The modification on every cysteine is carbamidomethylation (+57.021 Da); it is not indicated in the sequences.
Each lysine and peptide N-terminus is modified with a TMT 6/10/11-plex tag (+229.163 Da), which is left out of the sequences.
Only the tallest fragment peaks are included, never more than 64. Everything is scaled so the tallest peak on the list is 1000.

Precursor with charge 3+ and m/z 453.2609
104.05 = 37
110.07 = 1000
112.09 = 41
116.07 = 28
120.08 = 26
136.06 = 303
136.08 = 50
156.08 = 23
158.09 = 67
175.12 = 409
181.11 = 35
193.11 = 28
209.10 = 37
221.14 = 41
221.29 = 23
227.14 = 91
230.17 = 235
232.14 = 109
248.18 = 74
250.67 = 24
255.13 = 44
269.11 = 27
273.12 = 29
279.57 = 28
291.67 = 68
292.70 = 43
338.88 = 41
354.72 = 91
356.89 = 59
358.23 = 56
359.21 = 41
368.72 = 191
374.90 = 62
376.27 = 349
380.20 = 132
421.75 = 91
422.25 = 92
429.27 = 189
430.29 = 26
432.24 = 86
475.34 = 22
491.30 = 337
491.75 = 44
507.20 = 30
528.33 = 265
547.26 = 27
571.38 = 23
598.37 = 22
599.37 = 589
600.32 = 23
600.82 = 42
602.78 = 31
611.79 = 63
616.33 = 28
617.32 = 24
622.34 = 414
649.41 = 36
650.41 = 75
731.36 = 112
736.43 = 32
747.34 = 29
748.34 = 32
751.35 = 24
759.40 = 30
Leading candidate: QAVAHMDK (prob. 0.99)
Monoisotopic mass: 1356.7590 Da
Mass error: +1.4 ppm
Matched intensity: 59%
Bond coverage: 7 of 7
Order taken from the database: none
Peak assignments: Imm-H (110.07); b4 (599.37); y3 (622.34); y1 (376.27); y2 (491.30); b3 (528.33); intact tag (230.17); b5++ (368.72); b2 (429.27); y4++ (380.20); b1 (358.23); b7++ (491.75); AH internal (209.10); Imm-M (104.05); AH-CO internal (181.11); b5 (736.43); y4 (759.40); HM internal (269.11); a4 (571.38)

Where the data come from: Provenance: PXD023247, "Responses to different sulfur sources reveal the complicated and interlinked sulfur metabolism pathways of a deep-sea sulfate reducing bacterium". Biological source: Oceanidesulfovibrio marinus. Sample details: run type: fraction series; strain: CS1; material: cells. Cleaved with trypsin. Instrument = Q Exactive Plus; fragmentation = HCD.